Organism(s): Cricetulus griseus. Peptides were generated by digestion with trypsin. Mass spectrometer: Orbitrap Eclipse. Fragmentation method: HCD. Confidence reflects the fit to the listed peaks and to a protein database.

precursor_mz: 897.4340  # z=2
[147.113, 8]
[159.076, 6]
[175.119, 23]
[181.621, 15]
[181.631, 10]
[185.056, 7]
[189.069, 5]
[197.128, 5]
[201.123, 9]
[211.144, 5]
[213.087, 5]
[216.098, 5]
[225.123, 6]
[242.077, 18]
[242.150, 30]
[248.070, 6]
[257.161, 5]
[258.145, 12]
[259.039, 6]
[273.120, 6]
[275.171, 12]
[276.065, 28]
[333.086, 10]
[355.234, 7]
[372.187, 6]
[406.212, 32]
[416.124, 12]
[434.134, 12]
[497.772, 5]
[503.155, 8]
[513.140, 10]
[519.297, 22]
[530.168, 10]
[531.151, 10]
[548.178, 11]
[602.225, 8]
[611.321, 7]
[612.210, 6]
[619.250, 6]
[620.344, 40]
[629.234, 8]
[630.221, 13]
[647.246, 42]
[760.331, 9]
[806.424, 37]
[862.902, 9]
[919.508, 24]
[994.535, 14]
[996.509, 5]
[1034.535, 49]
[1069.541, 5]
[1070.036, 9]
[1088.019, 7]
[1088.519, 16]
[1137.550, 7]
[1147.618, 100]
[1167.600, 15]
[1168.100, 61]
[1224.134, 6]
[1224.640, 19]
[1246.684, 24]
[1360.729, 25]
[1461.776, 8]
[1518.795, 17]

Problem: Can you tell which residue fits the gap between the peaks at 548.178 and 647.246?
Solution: Peak-to-peak difference 99.068; matches valine (V), residue mass 99.068.

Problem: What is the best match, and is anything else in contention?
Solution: DC[Carbamidomethyl]GTNVLDLWTLMQK (prob. 99%)

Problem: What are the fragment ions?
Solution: 147.113: y1, 159.076: int GT, 216.098: int TN, 248.070: a2, 257.161: y2-H2O, 258.145: y2-NH3, 273.120: int GTN, 275.171: y2, 276.065: b2, 333.086: b3, 372.187: int GTNV, 406.212: y3, 416.124: b4-H2O, 434.134: b4, 519.297: y4, 530.168: b5-H2O, 531.151: b5-NH3, 548.178: b5, 619.250: a6, 620.344: y5, 629.234: b6-H2O, 630.221: b6-NH3, 647.246: b6, 760.331: b7, 806.424: y6, 919.508: y7, 1034.535: y8, 1147.618: y9, 1246.684: y10, 1360.729: y11, 1461.776: y12, 1518.795: y13

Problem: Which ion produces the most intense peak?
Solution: The peak at m/z 1147.618 is assigned to y9, which represents the last 9 residues (LDLWTLMQK), charge 1+.

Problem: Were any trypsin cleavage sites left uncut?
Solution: No, none.